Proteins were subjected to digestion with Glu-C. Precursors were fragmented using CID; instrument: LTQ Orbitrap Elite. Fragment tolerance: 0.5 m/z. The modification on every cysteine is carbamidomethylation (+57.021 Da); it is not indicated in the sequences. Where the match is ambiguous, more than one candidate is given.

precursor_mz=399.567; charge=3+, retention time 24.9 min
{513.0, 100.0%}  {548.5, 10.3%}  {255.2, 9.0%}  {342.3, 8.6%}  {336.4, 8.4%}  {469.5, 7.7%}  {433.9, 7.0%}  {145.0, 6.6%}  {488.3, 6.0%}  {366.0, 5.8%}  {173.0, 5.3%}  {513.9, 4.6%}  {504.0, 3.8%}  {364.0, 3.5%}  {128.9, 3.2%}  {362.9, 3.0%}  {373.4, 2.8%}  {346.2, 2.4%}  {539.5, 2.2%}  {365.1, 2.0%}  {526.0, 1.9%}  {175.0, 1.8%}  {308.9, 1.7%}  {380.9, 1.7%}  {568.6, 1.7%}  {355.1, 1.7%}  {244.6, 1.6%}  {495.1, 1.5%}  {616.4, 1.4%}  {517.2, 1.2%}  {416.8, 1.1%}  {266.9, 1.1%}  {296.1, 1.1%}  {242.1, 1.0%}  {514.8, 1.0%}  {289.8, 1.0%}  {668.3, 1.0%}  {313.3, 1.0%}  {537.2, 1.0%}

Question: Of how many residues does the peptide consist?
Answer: Residues: 12.

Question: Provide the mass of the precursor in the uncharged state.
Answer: A neutral mass of 1195.679 Da follows from (m/z − 1.00728) × 3.

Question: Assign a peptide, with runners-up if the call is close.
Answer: TASAHLKGGAKR
Confidence in the match: confident, 99%
Alternative assignments: -

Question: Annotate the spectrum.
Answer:
145.0: a2
173.0: b2
336.4: y10-H2O^3
342.3: y10^3
346.2: b7-H2O^2
433.9: y8^2
469.5: y9^2
488.3: y5
513.0: y10^2
548.5: y11^2

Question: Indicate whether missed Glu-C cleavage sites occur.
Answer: No missed sites.

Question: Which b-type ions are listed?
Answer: b2.

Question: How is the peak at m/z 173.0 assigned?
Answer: At m/z 173.0: b2, corresponding to the first 2 residues (TA), charge 1+.

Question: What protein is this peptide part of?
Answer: Glyceraldehyde-3-phosphate dehydrogenase 2 (gpd3, O43026), residues 107 to 118 (shared; other genes: 1).